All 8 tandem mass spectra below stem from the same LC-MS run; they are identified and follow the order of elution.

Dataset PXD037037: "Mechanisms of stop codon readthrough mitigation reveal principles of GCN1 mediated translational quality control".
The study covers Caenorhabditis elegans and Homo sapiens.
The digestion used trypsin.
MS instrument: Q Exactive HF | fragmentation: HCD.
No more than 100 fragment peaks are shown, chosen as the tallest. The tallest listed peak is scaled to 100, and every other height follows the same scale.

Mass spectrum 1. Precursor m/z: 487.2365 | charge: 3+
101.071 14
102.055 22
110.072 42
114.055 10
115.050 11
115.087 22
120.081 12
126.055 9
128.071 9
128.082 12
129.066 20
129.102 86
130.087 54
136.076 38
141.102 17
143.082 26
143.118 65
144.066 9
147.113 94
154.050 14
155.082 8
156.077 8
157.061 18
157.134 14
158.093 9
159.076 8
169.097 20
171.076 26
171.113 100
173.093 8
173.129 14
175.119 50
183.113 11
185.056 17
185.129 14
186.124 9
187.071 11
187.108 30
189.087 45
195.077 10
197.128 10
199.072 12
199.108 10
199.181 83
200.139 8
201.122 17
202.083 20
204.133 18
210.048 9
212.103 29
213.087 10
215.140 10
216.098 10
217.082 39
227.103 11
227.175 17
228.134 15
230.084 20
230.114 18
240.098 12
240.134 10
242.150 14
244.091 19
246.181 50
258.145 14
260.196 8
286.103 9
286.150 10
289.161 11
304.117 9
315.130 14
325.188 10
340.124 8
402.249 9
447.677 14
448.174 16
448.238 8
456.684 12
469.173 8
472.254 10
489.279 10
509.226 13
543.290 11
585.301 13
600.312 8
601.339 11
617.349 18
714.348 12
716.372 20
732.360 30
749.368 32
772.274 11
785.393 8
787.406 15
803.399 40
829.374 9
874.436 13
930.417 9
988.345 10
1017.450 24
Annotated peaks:
y1: 147.113
y2: 246.181
y4: 448.238
y5: 585.301
y6: 714.348
y7: 829.374
y8: 930.417
y9: 1017.450
y9²⁺: 509.226
b2: 227.175
y1-H2O: 129.102
y1-NH3: 130.087
a2: 199.181
HSD internal: 340.124
immonium E: 102.055
immonium H: 110.072
Candidates:
  ILSESTDEHSDVK (confidence 0.99)
Elemental formula: C60H98N16O26; Precursor mass error: +2.6 ppm; Bonds covered: 9 of 12; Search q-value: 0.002; From protein: Chorein N-terminal domain-containing protein (C44H4.4, G5EE16)

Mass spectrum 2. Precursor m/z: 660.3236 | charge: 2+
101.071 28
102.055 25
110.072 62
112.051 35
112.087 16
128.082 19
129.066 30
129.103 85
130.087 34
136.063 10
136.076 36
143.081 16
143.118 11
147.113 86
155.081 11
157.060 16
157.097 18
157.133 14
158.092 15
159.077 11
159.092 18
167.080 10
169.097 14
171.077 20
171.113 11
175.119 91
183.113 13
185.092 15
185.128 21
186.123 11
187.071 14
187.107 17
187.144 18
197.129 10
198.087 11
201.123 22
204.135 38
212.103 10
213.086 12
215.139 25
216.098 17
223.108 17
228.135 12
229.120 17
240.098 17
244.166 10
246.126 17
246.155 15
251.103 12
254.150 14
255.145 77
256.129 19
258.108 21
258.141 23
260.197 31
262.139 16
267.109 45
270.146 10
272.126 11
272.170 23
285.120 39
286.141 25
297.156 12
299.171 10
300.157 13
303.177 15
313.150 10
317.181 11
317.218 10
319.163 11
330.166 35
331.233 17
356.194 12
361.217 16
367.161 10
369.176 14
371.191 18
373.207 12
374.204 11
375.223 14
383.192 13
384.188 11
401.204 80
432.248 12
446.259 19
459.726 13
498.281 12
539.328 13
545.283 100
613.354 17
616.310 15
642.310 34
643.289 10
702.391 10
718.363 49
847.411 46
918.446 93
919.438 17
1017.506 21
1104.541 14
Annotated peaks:
y1: 175.119
y3: 361.217
y4: 498.281
y6: 718.363
y7: 847.411
y8: 918.446
y8²⁺: 459.726
y9: 1017.506
y10: 1104.541
b2: 129.066
b3: 216.098
y1-NH3: 158.092
b3-H2O: 198.087
b4-H2O: 285.120
b5-H2O: 384.188
a2: 101.071
AEG-H2O internal: 240.098
AEG internal: 258.108
VAE internal: 300.157
immonium E: 102.055
immonium H: 110.072
immonium R-NH3: 112.087
immonium Y: 136.076
Candidates:
  GASSVAEGYHSVR (confidence 0.99)
Elemental formula: C55H86N18O20; Precursor mass error: +4.6 ppm; Bonds covered: 9 of 12; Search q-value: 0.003; From protein: Uncharacterized peptidase C1-like protein F26E4.3 (F26E4.3, P90850)

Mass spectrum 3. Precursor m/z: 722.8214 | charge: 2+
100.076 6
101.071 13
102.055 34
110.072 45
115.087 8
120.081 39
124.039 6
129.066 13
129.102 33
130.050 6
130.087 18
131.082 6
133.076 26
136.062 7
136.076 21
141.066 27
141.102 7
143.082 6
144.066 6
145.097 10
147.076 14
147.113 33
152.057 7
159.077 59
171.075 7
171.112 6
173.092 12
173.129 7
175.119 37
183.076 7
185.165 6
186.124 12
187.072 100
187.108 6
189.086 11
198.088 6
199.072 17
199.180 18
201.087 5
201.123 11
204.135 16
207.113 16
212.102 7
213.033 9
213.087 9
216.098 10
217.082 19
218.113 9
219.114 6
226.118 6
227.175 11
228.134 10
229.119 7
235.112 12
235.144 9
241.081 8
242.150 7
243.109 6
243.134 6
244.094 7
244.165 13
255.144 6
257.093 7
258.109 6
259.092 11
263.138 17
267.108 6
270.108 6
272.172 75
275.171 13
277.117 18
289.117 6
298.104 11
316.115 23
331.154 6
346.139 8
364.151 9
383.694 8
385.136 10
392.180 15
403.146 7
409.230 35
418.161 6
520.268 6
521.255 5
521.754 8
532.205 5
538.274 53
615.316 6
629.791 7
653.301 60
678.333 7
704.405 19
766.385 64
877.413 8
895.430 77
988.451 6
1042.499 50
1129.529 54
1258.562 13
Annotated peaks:
y1: 175.119
y2: 272.172
y3: 409.230
y4: 538.274
y5: 653.301
y6: 766.385
y6²⁺: 383.694
y7: 895.430
y8: 1042.499
y8²⁺: 521.754
y9: 1129.529
y10: 1258.562
y10²⁺: 629.791
b2: 187.072
b3: 316.115
b4: 403.146
y2-NH3: 255.144
y4-H2O: 520.268
y7-H2O: 877.413
b3-H2O: 298.104
b4-H2O: 385.136
b5-H2O: 532.205
a2: 159.077
ES-CO internal: 189.086
ES-H2O internal: 199.072
ID-CO internal: 201.123
ES internal: 217.082
ID internal: 229.119
EE-H2O internal: 241.081
EI internal: 243.134
EE internal: 259.092
EH internal: 267.108
FE internal: 277.117
ESF-H2O internal: 346.139
ESF internal: 364.151
immonium E: 102.055
immonium H: 110.072
immonium F: 120.081
Candidates:
  GEESFEIDEHPR (confidence 0.99)
Elemental formula: C61H89N17O24; Precursor mass error: +1.1 ppm; Bonds covered: 10 of 11; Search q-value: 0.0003; From protein: 3-ketoacyl-CoA thiolase, mitochondrial (acaa-2, O45552)

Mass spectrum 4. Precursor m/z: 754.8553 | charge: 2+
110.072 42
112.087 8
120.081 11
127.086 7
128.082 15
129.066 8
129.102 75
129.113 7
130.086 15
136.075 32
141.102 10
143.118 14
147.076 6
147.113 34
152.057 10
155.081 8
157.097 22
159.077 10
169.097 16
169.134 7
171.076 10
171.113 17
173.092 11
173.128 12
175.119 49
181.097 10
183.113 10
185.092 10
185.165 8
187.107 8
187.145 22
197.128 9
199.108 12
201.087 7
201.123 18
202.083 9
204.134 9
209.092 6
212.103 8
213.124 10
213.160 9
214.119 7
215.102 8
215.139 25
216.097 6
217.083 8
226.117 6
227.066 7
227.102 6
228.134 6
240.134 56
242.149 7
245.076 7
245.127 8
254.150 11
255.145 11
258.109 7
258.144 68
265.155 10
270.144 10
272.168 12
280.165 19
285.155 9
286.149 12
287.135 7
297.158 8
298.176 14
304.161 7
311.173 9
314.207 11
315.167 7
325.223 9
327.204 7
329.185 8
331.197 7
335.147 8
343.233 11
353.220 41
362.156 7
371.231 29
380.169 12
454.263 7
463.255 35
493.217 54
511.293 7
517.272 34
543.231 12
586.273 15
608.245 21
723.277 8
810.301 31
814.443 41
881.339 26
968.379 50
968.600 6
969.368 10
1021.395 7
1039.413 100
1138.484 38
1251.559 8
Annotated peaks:
y1: 175.119
y2: 335.147
y4: 493.217
y5: 608.245
y6: 723.277
y7: 810.301
y8: 881.339
y9: 968.379
y10: 1039.413
y11: 1138.484
y12: 1251.559
b2: 157.097
b3: 258.144
b4: 371.231
y10-H2O: 1021.395
b3-H2O: 240.134
b4-H2O: 353.220
a2: 129.102
a4: 343.233
VA-CO internal: 143.118
AS internal: 159.077
VA internal: 171.113
VT-CO internal: 173.128
VT-H2O internal: 183.113
LV-CO internal: 185.165
TL-CO internal: 187.145
TL-H2O internal: 197.128
VT internal: 201.123
LV internal: 213.160
TL internal: 215.139
VTL internal: 314.207
immonium R-NH3: 112.087
immonium R: 129.113
Candidates:
  GVTLVASASDDGTC(cam)R (confidence 0.99)
Elemental formula: C59H101N19O25S; Precursor mass error: +1.6 ppm; Bonds covered: 12 of 14; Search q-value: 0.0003; From protein: U5 small nuclear ribonucleoprotein 40 kDa protein (snrp-40.1, Q19211)

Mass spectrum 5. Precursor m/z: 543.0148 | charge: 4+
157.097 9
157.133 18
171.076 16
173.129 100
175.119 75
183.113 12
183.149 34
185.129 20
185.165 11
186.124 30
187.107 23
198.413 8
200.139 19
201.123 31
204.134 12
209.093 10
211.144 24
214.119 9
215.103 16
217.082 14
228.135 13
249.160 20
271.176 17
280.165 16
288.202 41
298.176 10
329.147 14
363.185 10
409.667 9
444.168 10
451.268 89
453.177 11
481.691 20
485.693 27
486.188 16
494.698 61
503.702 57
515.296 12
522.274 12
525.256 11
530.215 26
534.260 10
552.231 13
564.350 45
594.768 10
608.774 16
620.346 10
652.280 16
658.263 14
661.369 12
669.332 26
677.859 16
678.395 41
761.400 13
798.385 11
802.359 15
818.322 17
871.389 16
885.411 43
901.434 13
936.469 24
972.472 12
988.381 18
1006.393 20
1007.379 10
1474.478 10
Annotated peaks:
y1: 175.119
y2: 288.202
y3: 451.268
y4: 564.350
y5: 678.395
b7: 818.322
b7²⁺: 409.667
b8²⁺: 453.177
b9: 1006.393
b9²⁺: 503.702
b10²⁺: 552.231
b11²⁺: 608.774
b12²⁺: 652.280
y2-NH3: 271.176
y5-NH3: 661.369
y8-NH3: 936.469
b8-H2O²⁺: 444.168
b9-H2O: 988.381
b9-H2O²⁺: 494.698
LS-CO internal: 173.129
LS-H2O internal: 183.113
PL-CO internal: 183.149
NL-CO internal: 200.139
LS internal: 201.123
PL internal: 211.144
NL internal: 228.135
PLS-H2O internal: 280.165
PLS internal: 298.176
Candidates:
  GDQQHHDSTPLSSTNLYIR (confidence 0.99)
Elemental formula: C91H141N29O33; Precursor mass error: +2.5 ppm; Bonds covered: 11 of 18; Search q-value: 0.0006; From protein: RRM domain-containing protein (sup-26, D5MCR3)

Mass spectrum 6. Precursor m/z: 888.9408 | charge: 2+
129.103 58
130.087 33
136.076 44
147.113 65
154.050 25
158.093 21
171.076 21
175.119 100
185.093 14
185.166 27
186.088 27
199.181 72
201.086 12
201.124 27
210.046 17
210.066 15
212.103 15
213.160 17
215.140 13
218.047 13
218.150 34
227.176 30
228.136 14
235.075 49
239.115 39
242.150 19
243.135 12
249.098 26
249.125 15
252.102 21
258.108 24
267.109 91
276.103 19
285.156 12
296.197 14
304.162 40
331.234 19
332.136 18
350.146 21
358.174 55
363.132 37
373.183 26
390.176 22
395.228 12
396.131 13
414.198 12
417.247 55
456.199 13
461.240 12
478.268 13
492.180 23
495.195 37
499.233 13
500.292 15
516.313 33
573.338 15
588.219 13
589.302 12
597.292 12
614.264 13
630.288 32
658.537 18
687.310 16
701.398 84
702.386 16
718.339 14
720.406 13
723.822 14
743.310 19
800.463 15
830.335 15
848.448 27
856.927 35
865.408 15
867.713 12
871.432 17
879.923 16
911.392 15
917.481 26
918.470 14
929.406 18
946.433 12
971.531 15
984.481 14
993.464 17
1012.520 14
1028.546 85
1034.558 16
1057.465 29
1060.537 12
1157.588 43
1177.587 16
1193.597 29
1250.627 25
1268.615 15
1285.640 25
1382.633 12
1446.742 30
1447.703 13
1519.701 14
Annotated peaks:
y1: 147.113
y2: 218.150
y3: 331.234
y5: 573.338
y6: 720.406
y9: 1034.558
y11: 1250.627
b2: 267.109
b5: 614.264
b6: 743.310
b7: 830.335
b8: 929.406
b9: 1057.465
b12²⁺: 723.822
y1-H2O: 129.103
y1-NH3: 130.087
y2-NH3: 201.124
b2-H2O: 249.098
b3-CH4SO: 350.146
b3-H2O: 396.131
b8-CH4SO: 865.408
b8-H2O: 911.392
b8-H2O²⁺: 456.199
b9-CH4SO: 993.464
b12-CH4SO: 1382.633
a2: 239.115
parent-H2O²⁺: 879.923
QFN internal: 390.176
Candidates:
  HEM(ox)LSESVQFNQLAK (confidence 0.90)
Elemental formula: C76H121N21O26S; Precursor mass error: +8.9 ppm; Bonds covered: 11 of 14; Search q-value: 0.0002; From protein: Putative syntaxin-5 (syx-5, Q20797)

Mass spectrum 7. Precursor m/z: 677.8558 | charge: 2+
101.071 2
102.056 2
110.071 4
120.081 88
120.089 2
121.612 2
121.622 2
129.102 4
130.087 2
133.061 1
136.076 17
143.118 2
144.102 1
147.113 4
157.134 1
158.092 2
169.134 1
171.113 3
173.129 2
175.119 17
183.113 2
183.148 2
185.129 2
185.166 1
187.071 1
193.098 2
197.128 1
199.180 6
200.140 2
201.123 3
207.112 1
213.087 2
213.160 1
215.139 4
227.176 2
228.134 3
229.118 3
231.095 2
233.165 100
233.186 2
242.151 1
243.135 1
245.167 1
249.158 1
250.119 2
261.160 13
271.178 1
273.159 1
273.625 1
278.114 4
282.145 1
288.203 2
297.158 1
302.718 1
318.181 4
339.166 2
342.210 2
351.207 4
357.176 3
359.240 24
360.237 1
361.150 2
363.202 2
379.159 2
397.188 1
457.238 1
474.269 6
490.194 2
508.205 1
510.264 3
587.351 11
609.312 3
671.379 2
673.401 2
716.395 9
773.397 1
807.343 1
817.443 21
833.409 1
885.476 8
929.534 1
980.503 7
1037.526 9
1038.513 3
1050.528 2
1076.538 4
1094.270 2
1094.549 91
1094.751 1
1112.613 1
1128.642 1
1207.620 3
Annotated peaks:
y1: 175.119
y2: 288.203
y3: 359.240
y4: 474.269
y5: 587.351
y6: 716.395
y7: 817.443
y8: 980.503
y9: 1037.526
y10: 1094.549
b2: 261.160
b3: 318.181
y1-NH3: 158.092
y2-NH3: 271.178
y3-NH3: 342.210
y4-NH3: 457.238
y9-H2O²⁺: 510.264
y10-H2O: 1076.538
a2: 233.165
IG-CO internal: 143.118
AL-CO internal: 157.134
IG internal: 171.113
AL internal: 185.129
DA internal: 187.071
LD-CO internal: 201.123
IGG internal: 228.134
LD internal: 229.118
GGY internal: 278.114
GGYT internal: 379.159
immonium E: 102.056
immonium F: 120.081
immonium Y: 136.076
Candidates:
  FIGGYTELDALR (confidence 0.99)
Elemental formula: C62H95N15O19; Precursor mass error: +3.1 ppm; Bonds covered: 10 of 11; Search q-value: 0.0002; From protein: Glutaredoxin domain-containing protein (glrx-21, Q9N4P2)
Another precursor seems to contribute: EIGGIPDVTNALR [z=2] - b2 243.135, b4 357.176, y6 673.401, y8 885.476, y11 1112.613

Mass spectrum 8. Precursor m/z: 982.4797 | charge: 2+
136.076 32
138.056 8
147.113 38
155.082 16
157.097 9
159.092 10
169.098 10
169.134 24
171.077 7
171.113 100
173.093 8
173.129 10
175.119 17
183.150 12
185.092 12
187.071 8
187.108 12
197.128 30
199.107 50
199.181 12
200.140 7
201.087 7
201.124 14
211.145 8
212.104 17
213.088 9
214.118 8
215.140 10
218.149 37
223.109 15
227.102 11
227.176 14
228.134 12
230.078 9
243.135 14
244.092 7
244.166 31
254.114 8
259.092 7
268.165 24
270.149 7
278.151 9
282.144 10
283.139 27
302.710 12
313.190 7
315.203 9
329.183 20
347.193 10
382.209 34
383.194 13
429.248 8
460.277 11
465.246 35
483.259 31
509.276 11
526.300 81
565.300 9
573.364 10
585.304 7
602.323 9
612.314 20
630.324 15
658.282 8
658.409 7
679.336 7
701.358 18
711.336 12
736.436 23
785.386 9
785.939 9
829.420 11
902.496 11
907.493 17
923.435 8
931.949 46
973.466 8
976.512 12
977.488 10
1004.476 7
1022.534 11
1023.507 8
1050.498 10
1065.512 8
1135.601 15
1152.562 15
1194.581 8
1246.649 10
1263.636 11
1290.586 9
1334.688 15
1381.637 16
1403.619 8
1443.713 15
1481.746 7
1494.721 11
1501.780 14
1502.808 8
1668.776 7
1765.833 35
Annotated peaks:
y1: 147.113
y2: 218.149
y3: 347.193
y4: 460.277
y5: 573.364
y8: 902.496
y10: 1152.562
y12: 1381.637
y13: 1494.721
y15: 1668.776
y16: 1765.833
y17²⁺: 931.949
b2: 199.107
b4: 383.194
y2-H2O: 200.140
y2-NH3: 201.124
y3-H2O: 329.183
y17-NH3²⁺: 923.435
b3-H2O: 278.151
b6-H2O: 565.300
b7-H2O: 679.336
a2: 171.113
a3: 268.165
parent-H2O²⁺: 973.466
PPS internal: 282.144
immonium Y: 136.076
Candidates:
  TPPSSLNDSYAEELLEAK (confidence 0.99)
Elemental formula: C85H134N20O33; Precursor mass error: +1.3 ppm; Bonds covered: 13 of 17; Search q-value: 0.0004; From protein: Plant Late Embryo Abundant (LEA) related (lea-1, H2FLL1)